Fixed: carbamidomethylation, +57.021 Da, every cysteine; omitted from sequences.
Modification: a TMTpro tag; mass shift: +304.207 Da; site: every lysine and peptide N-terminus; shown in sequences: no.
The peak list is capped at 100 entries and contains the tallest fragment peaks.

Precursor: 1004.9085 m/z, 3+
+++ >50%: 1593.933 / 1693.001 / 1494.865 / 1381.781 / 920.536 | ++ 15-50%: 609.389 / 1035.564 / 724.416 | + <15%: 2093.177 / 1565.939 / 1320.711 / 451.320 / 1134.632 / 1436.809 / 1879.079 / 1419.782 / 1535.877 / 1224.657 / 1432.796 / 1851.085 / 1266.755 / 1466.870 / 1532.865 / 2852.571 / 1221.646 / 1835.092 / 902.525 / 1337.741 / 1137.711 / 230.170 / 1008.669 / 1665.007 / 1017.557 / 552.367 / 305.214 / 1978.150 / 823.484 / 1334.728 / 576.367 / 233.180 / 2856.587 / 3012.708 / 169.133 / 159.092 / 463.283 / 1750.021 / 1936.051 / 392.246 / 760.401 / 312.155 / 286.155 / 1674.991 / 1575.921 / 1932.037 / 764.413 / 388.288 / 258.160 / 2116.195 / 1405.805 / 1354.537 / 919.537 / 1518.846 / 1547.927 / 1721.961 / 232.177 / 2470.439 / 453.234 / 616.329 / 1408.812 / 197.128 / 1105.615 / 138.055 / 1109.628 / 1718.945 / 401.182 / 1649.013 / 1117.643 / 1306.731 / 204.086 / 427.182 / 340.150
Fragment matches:
451.32: y1
552.37: y2
609.39: y3
724.42: y4
823.48: y5
920.54: y6
1035.56: y7
1134.63: y8
1320.71: y9
1419.78: y10
1518.85: y11
392.25: b1
463.28: b2
576.37: b3
1008.67: b4
1137.71: b5
1266.76: b6
1381.78: b7
1494.87: b8
1593.93: b9
1693.00: b10
1879.08: b11
1978.15: b12
2093.18: b13
902.53: y6-H2O
1017.56: y7-H2O
1575.92: b9-H2O
1674.99: b10-H2O
1466.87: a8
1565.94: a9
1665.01: a10
1851.09: a11
3012.71: prec
169.13: internal-PV-CO
197.13: internal-PV
258.16: internal-VW-CO
286.16: internal-VW
312.16: internal-VDP
401.18: internal-WVD
427.18: internal-DPVD
159.09: imm(W)
305.21: intact tag
Matches:
* SAIKEEDLVVWVDPVDGTK (almost certain, 99%)
Modifications: only the fixed ones
Molecular formula: C118[13C]21H225N25[15N]6O41
Calculated mass: 3011.7001 Da
Bond coverage: 18 of 18
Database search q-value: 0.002
From protein: 3'(2'),5'-bisphosphate nucleotidase 1 (Bpnt1, Q9Z1N4)
Protein positions: 105-123
Protein's organism: Rattus norvegicus

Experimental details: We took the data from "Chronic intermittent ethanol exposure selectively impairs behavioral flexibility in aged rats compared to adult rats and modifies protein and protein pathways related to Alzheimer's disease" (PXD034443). The sample was prepared from Rattus norvegicus. Experimental condition: material: hippocampus; time: aged (70 weeks old at start); tmt mix: ethanol gavage and water gavage rats; fraction: 24. Peptides were produced with trypsin as the protease. What were the spectra measured on? Q Exactive HF.